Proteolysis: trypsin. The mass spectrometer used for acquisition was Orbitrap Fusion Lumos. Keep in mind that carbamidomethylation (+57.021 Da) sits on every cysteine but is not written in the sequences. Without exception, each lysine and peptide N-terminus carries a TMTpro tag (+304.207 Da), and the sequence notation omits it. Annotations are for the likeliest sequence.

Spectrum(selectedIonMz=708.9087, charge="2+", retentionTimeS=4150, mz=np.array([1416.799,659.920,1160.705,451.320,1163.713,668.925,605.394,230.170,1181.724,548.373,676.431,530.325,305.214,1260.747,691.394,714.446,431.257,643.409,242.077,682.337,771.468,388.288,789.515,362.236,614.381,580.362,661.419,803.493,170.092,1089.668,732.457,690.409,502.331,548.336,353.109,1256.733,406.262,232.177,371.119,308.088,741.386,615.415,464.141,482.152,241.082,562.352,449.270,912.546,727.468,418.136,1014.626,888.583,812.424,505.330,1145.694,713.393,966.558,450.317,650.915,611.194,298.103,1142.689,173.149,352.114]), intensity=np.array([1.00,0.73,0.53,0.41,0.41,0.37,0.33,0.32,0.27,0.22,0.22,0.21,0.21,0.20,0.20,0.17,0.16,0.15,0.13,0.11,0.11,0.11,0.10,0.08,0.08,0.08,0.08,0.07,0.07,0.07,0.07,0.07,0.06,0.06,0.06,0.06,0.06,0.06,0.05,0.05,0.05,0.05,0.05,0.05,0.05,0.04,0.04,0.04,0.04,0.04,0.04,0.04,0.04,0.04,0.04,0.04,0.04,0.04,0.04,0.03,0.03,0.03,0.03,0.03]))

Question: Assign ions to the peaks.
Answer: 451.32 = y1; 548.37 = y2; 605.39 = y3; 676.43 = y4; 789.52 = y5; 888.58 = y6; 362.24 = b1; 741.39 = b4; 812.42 = b5; 431.26 = b2-H3PO4; 530.33 = b3-H3PO4; 643.41 = b4-H3PO4; 714.45 = b5-H3PO4; 771.47 = b6-H3PO4; 713.39 = a4; 659.92 = parent-H3PO4++; 305.21 = cleaved tag

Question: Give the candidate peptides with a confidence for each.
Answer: GS[Phospho]VLAGPK
How sure: very high
Close rivals: none

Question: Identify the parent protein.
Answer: Actin-binding protein WASF2 (Wasf2, Q8BH43), residues 283 to 290.